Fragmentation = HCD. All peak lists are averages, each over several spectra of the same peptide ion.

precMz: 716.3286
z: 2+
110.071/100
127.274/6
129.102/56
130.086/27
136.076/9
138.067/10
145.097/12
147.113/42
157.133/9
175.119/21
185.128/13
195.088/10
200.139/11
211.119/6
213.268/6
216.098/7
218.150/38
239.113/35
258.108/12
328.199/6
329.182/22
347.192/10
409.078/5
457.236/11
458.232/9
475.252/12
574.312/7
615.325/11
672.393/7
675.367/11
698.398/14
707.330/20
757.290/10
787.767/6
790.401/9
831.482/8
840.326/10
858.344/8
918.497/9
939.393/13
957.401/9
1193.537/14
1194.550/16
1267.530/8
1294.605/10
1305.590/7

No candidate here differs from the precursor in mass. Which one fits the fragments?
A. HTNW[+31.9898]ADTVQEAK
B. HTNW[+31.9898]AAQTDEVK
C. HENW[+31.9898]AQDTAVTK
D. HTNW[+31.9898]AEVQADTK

HTNW[+31.9898]ADTVQEAK (A). The b and y ion matches total 13 for A, 5 for B, 2 for C and 5 for D.

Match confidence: secure, 99%
Assignments:
- immonium H, 110.071
- y1-H2O, 129.102
- y1-NH3, 130.086
- y1, 147.113
- y2-H2O, 200.139
- a2, 211.119
- internal-TN, 216.098
- y2, 218.150
- b2, 239.113
- internal-QE, 258.108
- y3-H2O, 329.182
- y3, 347.192
- y4-H2O, 457.236
- y4-NH3, 458.232
- y4, 475.252
- y5, 574.312
- y6, 675.367
- precursor-H2O^2, 707.330
- b6, 757.290
- y7, 790.401
- b7-H2O, 840.326
- b7, 858.344
- b8-H2O, 939.393
- b8, 957.401
- y10, 1193.537
- y10 iso1, 1194.550
- b11-H2O, 1267.530
- y11, 1294.605